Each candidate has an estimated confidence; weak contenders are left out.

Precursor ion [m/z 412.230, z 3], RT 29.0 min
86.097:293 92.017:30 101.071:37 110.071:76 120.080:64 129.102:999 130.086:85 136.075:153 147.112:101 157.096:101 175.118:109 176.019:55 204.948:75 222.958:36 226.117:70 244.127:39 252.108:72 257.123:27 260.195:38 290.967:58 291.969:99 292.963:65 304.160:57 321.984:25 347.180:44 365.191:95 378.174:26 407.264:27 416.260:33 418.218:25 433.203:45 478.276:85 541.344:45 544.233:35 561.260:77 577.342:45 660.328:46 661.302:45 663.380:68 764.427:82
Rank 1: GVADKTGAQFIK (firm)
Molecular formula: C55H91N15O17; Calculated mass: 1233.6717 Da; Cleavages seen: 6 of 11; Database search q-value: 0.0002; Protein match: Small ribosomal subunit protein bS6 (rpsF, A0A0K2G8Z5); Taxon: Nitrospira moscoviensis; Precursor neutral mass: 1233.668 Da; Residues whose order the peaks leave open: G1-V2, A3-K5, G7-Q9
Ions assigned: 86.097 (Imm-L/I), 101.071 (Imm-Q), 120.080 (Imm-F), 129.102 (a2), 130.086 (y1-NH3), 147.112 (y1), 157.096 (b2), 244.127 (int DK), 257.123 (int GAQ), 260.195 (y2), 407.264 (y3), 663.380 (y6), 764.427 (y7)

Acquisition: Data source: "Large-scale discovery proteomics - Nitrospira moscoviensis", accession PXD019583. Species sampled: Nitrospira moscoviensis. Experimental condition: run type: fraction series; strain: M-1; genome: NZ_CP011801.1; material: cells; medium: NOB mineral salts medium with nitrite; setting: membrane bioreactor, steady state; extract: soluble protein fraction, high pH reversed-phase fractionated; fraction: high pH fraction 3. enzyme=trypsin. Measured on Q Exactive.